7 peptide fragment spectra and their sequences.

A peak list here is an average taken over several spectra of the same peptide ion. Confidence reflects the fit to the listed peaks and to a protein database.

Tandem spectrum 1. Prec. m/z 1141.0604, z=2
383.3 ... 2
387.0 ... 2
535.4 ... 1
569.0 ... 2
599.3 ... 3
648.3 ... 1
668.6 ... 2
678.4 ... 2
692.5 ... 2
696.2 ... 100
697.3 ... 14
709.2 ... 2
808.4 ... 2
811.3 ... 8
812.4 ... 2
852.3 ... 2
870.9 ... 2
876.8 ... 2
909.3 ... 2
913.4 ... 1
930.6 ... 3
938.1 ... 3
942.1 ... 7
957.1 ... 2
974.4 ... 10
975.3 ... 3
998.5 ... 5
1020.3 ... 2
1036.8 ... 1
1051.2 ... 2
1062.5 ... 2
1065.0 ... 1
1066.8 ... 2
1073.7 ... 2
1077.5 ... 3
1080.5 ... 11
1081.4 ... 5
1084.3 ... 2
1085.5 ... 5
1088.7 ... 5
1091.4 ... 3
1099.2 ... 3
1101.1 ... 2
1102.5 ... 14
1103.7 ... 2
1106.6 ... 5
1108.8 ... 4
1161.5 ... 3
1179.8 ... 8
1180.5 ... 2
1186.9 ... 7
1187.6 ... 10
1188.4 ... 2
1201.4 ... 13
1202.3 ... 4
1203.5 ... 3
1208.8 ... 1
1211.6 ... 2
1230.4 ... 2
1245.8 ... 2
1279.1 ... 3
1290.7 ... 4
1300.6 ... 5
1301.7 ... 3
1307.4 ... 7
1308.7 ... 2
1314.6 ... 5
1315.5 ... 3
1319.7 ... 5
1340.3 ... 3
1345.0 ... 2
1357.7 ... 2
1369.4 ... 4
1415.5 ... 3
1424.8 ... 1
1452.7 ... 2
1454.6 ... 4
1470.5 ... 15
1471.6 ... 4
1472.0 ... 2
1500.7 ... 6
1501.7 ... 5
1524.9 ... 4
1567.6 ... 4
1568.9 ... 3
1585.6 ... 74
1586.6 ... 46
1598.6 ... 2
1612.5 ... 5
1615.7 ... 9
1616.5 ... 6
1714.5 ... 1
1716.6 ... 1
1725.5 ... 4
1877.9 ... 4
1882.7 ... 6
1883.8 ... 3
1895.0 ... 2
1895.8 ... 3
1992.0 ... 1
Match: GLDIPAVDWIVQYDPPDDPR - 0.99
Modified residues: none
Annotation: 599.3 is y5 | 696.2 is y6 | 811.3 is y7 | 974.4 is y8 | 1102.5 is y9 | 1201.4 is y10 | 1314.6 is y11 | 1500.7 is y12 | 1615.7 is y13 | 808.4 is y13²⁺ | 1882.7 is y16 | 942.1 is y16²⁺ | 998.5 is y17²⁺ | 1080.5 is b10 | 1470.5 is b13 | 1585.6 is b14 | 1895.0 is b17 | 678.4 is y6-H2O | 1085.5 is y9-NH3 | 1062.5 is b10-H2O | 1161.5 is b11-H2O | 1290.7 is b12-NH3 | 1567.6 is b14-H2O | 1877.9 is b17-NH3 | 697.3 is y6 M+1 | 812.4 is y7 M+1 | 975.3 is y8 M+1 | 1081.4 is b10 M+1 | 1103.7 is y9 M+1 | 1202.3 is y10 M+1 | 1315.5 is y11 M+1 | 1471.6 is b13 M+1 | 1501.7 is y12 M+1 | 1586.6 is b14 M+1 | 1616.5 is y13 M+1 | 1883.8 is y16 M+1 | 1895.8 is b17 M+1

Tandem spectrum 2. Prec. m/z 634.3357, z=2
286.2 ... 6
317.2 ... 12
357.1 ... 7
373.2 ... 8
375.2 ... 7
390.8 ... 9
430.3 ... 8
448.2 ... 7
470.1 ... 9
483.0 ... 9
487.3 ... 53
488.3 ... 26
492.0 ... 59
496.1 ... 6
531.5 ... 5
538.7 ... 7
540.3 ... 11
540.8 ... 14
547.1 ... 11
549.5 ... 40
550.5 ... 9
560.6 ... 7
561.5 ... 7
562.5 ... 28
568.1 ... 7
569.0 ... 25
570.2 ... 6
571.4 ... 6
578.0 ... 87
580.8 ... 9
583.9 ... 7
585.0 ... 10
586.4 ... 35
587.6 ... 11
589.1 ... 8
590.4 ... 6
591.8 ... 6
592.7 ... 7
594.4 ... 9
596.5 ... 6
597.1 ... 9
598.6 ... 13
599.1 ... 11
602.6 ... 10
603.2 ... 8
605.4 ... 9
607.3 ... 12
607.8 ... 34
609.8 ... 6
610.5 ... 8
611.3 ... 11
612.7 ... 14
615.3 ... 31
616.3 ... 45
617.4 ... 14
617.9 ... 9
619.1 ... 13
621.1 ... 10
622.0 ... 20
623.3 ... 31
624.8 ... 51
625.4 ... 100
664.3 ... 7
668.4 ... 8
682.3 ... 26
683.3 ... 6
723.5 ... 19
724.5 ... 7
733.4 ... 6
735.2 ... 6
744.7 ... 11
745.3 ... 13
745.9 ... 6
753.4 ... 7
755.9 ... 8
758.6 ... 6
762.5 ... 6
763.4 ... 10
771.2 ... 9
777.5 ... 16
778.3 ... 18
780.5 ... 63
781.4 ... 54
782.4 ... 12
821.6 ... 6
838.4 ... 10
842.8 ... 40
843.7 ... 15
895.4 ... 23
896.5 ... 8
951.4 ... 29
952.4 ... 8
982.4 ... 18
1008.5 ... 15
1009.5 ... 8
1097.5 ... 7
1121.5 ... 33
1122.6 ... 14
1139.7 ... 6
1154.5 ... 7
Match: IGDSDGHVGLGIK - 0.99
Modified residues: none
Annotation: 317.2 is y3 | 430.3 is y4 | 487.3 is y5 | 586.4 is y6 | 723.5 is y7 | 780.5 is y8 | 390.8 is y8²⁺ | 895.4 is y9 | 982.4 is y10 | 492.0 is y10²⁺ | 1097.5 is y11 | 549.5 is y11²⁺ | 1154.5 is y12 | 578.0 is y12²⁺ | 286.2 is b3 | 373.2 is b4 | 682.3 is b7 | 838.4 is b9 | 951.4 is b10 | 1008.5 is b11 | 1121.5 is b12 | 762.5 is y8-H2O | 470.1 is b5-H2O | 664.3 is b7-H2O | 753.4 is a8 | 763.4 is b8-H2O or y8-NH3 | 625.4 is precursor-H2O²⁺ | 587.6 is y6 M+1 | 683.3 is b7 M+1 | 724.5 is y7 M+1 | 896.5 is y9 M+1 | 952.4 is b10 M+1 | 1009.5 is b11 M+1 | 1122.6 is b12 M+1

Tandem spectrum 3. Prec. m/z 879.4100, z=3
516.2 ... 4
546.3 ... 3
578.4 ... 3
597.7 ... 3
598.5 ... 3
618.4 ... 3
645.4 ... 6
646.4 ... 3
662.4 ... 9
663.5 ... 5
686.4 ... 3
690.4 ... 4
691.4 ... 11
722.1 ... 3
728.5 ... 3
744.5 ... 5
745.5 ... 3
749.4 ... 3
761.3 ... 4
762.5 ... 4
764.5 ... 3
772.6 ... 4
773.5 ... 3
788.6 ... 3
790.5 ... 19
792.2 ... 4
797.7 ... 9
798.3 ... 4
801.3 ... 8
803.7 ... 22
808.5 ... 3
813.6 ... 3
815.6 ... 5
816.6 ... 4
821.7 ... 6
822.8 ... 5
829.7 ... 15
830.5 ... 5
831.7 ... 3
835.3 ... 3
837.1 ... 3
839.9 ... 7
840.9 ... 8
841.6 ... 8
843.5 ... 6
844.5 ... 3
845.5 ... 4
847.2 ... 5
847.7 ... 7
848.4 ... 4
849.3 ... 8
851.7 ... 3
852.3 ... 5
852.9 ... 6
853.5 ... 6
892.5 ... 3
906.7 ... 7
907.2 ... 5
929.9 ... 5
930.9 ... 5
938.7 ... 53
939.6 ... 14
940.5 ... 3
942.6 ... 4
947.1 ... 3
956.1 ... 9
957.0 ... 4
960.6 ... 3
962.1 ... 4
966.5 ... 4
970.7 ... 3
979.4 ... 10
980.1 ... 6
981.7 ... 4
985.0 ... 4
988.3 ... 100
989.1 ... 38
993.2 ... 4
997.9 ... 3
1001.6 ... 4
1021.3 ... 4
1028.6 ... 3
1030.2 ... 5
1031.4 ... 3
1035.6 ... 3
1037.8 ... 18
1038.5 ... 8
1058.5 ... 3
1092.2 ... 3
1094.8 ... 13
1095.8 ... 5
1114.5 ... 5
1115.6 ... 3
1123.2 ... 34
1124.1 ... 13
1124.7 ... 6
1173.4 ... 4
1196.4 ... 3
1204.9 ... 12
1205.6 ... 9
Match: DLYGNVVMSGGTTM[Oxidation]YPGIADRM[Oxidation]QK - 0.98
Modified residues: oxidation on M14 and oxidation on M22
Annotation: 578.4 is y4 | 801.3 is y14²⁺ | 829.7 is y15²⁺ | 938.7 is y17²⁺ | 988.3 is y18²⁺ | 1037.8 is y19²⁺ | 1094.8 is y20²⁺ | 1123.2 is y21²⁺ | 1204.9 is y22²⁺ | 662.4 is b6 | 761.3 is b7 | 892.5 is b8 | 979.4 is b9 | 803.7 is b15²⁺ or y22³⁺

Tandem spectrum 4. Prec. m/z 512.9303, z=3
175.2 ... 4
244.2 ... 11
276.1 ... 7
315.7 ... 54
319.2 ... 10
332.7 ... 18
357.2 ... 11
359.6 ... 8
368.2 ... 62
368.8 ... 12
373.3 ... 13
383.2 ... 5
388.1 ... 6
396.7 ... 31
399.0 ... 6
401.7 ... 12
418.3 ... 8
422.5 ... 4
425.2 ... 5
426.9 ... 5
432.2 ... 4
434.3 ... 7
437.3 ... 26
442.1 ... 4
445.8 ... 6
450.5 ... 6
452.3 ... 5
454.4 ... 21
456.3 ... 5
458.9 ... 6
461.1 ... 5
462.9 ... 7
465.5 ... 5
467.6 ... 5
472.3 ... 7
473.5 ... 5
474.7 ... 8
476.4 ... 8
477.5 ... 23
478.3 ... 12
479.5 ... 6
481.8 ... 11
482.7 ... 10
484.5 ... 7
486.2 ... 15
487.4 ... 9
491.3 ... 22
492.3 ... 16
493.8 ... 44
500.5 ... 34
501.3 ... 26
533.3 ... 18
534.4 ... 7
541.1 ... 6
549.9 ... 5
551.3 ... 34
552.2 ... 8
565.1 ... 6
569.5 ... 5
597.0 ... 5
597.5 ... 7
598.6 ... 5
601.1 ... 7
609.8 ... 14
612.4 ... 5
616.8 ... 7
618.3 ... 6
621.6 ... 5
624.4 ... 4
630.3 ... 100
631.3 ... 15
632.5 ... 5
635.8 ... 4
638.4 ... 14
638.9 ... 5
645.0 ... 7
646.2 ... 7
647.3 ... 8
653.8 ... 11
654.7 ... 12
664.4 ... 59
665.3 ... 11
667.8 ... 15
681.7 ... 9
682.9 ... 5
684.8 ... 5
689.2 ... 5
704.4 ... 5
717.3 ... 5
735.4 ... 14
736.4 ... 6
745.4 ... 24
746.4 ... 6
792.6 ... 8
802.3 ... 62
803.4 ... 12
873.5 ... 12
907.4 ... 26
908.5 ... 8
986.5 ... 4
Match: HINSVLAGDPDVGSR - 0.99
Modified residues: none
Annotation: 175.2 is y1 | 319.2 is y3 | 418.3 is y4 | 533.3 is y5 | 630.3 is y6 | 315.7 is y6²⁺ | 745.4 is y7 | 373.3 is y7²⁺ | 802.3 is y8 | 401.7 is y8²⁺ | 873.5 is y9 | 437.3 is y9²⁺ | 493.8 is y10²⁺ | 452.3 is b4 | 551.3 is b5 | 664.4 is b6 | 332.7 is b6²⁺ | 735.4 is b7 | 368.2 is b7²⁺ | 396.7 is b8²⁺ | 907.4 is b9 | 454.4 is b9²⁺ | 609.8 is b12²⁺ | 638.4 is b13²⁺ | 681.7 is b14²⁺ | 647.3 is b6-NH3 | 534.4 is y5 M+1 | 552.2 is b5 M+1 | 631.3 is y6 M+1 | 665.3 is b6 M+1 | 736.4 is b7 M+1 | 746.4 is y7 M+1 | 803.4 is y8 M+1 | 908.5 is b9 M+1

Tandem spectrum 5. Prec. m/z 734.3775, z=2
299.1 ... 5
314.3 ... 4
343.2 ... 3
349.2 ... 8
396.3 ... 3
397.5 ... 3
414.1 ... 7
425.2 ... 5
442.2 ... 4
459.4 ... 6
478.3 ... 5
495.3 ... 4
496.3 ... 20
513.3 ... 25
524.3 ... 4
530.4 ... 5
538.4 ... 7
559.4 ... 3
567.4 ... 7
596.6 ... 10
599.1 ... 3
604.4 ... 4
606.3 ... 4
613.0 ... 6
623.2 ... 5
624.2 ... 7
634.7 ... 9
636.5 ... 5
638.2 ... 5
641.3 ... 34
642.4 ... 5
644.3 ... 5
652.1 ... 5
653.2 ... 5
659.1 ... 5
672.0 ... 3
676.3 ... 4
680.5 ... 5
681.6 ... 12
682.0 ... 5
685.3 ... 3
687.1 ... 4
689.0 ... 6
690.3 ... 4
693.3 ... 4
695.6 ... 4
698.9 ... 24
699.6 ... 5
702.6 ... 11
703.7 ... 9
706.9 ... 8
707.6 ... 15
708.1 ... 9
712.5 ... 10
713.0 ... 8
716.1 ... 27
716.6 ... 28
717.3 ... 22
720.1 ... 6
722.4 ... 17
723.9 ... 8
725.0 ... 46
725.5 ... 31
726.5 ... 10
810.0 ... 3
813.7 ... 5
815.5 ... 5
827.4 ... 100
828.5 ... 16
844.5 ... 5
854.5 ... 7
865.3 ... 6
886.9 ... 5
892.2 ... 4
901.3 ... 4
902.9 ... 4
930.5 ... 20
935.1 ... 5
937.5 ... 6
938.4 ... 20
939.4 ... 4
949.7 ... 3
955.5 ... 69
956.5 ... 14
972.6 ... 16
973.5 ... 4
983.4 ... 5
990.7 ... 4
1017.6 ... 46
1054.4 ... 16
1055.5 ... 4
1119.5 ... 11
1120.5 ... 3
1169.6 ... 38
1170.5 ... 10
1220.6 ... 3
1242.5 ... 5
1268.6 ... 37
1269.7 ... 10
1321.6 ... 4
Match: AQVDVQPYAFTTK - 0.99
Modified residues: none
Annotation: 349.2 is y3 | 496.3 is y4 | 567.4 is y5 | 827.4 is y7 | 955.5 is y8 | 1169.6 is y10 | 1268.6 is y11 | 698.9 is y12²⁺ | 299.1 is b3 | 414.1 is b4 | 513.3 is b5 | 641.3 is b6 | 972.6 is b9 | 1119.5 is b10 | 1220.6 is b11 | 1321.6 is b12 | 937.5 is y8-H2O | 938.4 is y8-NH3 | 495.3 is b5-H2O | 624.2 is b6-NH3 | 725.0 is precursor-H2O²⁺ | 642.4 is b6 M+1 | 828.5 is y7 M+1 | 939.4 is y8-NH3 M+1 | 956.5 is y8 M+1 | 973.5 is b9 M+1 | 1120.5 is b10 M+1 | 1170.5 is y10 M+1 | 1269.7 is y11 M+1

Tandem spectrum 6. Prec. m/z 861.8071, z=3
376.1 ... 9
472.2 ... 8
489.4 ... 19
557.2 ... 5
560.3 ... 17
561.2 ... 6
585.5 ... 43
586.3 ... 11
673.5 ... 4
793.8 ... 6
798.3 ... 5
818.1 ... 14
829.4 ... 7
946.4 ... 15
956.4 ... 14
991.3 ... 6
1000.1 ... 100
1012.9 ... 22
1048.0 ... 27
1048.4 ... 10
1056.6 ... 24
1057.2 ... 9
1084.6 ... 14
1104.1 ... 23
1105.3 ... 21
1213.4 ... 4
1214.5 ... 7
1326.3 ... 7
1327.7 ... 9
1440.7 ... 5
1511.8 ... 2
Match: GFPGLIPPNSTLLFDVELLAINDK - 0.90
Modified residues: none
Annotation: 376.1 is y3 | 489.4 is y4 | 560.3 is y5 | 673.5 is y6 | 1000.1 is y18²⁺ | 1056.6 is y19²⁺ | 585.5 is b6 | 956.4 is b18²⁺ | 1012.9 is b19²⁺ | 1048.4 is b20²⁺ | 991.3 is y18-H2O²⁺ | 472.2 is b5 or y4-NH3 | 561.2 is y5 M+1

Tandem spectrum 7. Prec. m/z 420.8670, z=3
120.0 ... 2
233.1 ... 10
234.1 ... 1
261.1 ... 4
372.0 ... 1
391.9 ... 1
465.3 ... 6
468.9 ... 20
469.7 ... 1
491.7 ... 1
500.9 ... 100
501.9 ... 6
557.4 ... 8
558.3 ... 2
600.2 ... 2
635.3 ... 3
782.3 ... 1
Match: FLAM[Oxidation]M[Oxidation]PHPER - 0.99
Modified residues: oxidation on M4 and oxidation on M5
Annotation: 635.3 is y5 | 782.3 is y6 | 465.3 is y7²⁺ | 500.9 is y8²⁺ | 557.4 is y9²⁺ | 261.1 is b2 | 233.1 is a2

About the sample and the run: Organism(s): Schizosaccharomyces pombe. Peptide fragmentation: CID. MS2 resolution: low (0.5 m/z tolerance).